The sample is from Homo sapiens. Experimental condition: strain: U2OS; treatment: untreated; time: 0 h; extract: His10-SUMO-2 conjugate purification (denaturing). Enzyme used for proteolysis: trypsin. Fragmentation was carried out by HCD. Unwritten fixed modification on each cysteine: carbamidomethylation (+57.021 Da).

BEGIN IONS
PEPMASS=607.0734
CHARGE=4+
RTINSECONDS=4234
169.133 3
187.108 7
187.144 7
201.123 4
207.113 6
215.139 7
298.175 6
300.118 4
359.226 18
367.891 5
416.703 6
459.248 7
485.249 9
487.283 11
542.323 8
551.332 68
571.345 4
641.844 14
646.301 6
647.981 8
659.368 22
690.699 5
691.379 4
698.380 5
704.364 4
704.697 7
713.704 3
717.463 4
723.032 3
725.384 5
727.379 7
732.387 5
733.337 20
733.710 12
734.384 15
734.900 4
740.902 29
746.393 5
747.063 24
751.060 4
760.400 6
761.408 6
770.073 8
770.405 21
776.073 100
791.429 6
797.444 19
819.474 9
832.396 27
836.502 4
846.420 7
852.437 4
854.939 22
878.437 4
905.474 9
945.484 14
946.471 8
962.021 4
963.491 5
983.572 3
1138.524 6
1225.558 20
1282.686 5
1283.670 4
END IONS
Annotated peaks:
- b2, 187.108
- y3^2, 187.144
- internal-IT, 215.139
- y6^2, 359.226
- y9^3, 367.891
- b7^2, 416.703
- y9-H2O^2, 542.323
- y9^2, 551.332
- y11^2, 659.368
- y12-NH3^2, 732.387
- y12^2, 740.902
- y18^3, 747.063
- b19^3, 760.400
- y19^3, 776.073
- y13^2, 797.444
- b7, 832.396
- y15^2, 905.474
- b8, 945.484
- y16^2, 962.021
Assignment: VSCRITDLYTDLRDGRMLIK
Reliability: almost certain, 99%
Chemical formula: C103H177N31O32S2
Monoisotopic mass: 2424.2617 Da
Share of listed intensity explained: 54%
Backbone bonds with an ion: 11 of 19
Protein match: Spectrin beta chain, non-erythrocytic 1 (SPTBN1, Q01082)
Protein positions: 71-90
Measured neutral mass: 2424.264 Da
Residues the ladder does not order: C3-R4, T6-D7, T10-D11, L12-D14, G15-M17